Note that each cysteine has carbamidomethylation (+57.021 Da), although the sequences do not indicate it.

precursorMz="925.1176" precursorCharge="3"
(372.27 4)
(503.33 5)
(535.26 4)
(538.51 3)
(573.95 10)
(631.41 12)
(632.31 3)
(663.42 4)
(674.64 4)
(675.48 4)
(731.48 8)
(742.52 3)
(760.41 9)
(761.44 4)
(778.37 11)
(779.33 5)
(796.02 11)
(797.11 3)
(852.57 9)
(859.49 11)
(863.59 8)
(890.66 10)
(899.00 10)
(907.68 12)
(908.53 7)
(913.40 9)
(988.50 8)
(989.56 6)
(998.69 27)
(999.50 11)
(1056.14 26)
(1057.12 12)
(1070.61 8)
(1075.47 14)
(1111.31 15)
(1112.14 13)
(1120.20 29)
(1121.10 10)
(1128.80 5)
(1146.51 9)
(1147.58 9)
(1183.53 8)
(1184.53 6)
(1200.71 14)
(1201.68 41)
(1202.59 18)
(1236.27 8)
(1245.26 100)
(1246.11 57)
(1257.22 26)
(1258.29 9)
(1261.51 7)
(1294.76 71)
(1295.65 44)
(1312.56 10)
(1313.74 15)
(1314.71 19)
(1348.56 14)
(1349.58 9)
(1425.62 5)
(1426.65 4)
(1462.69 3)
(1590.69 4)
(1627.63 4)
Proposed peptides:
1) GKVSYQDYEIEISDASEVEKEINK, probability 99%
Mods: none
Monoisotopic mass: 2772.3341 Da
Precursor mass error: -1.1 ppm
Matched intensity: 66%
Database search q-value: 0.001
Protein match: Interferon-induced GTP-binding protein Mx1 (MX1, P20591)
Organism: Homo sapiens
Order not fixed by the main ion series: G1-K2, Y8-E9, N23-K24
Matched peaks: 1245.26: y21++, 1294.76: y22++, 1201.68: y20++, 1120.20: y19++, 998.69: y17++ or b18-H2O++, 1056.14: y18++, 1257.22: b22++, 1200.71: b21++, 1075.47: y9+, 1348.56: y12+, 631.41: y5+, 859.49: y7+, 796.02: y14++, 778.37: b7+, 573.95: y10++, 1312.56: b11+, 1349.58: y12+ 13C, 913.40: a8+, 760.41: y6+, 1146.51: y10+, 852.57: y15++, 1236.27: y21-H2O++, 1070.61: b9+, 863.59: y22+++, 731.48: y13++, 1183.53: b10+, 988.50: y8+, 1261.51: y11+, 1184.53: b10+ 13C, 1425.62: b12+, 503.33: y4+, 779.33: b7+ 13C, 663.42: b6+, 535.26: b5+, 1426.65: b12+ 13C, 1627.63: b14+, 372.27: b4+, 1590.69: y14+, 538.51: y9++, 632.31: y5+ 13C, 742.52: y6-H2O+

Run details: Sample: Homo sapiens. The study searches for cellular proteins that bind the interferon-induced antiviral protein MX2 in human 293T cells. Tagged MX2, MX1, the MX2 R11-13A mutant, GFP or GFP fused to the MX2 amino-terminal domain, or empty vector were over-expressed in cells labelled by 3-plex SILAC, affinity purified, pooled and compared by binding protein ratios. Experimental condition: strain: 293T; material: cell lysate; extract: streptavidin affinity purification. Digested with trypsin. For these measurements the instrument was LTQ Orbitrap Velos. Fragment masses are of low resolution, good to about 0.5 m/z.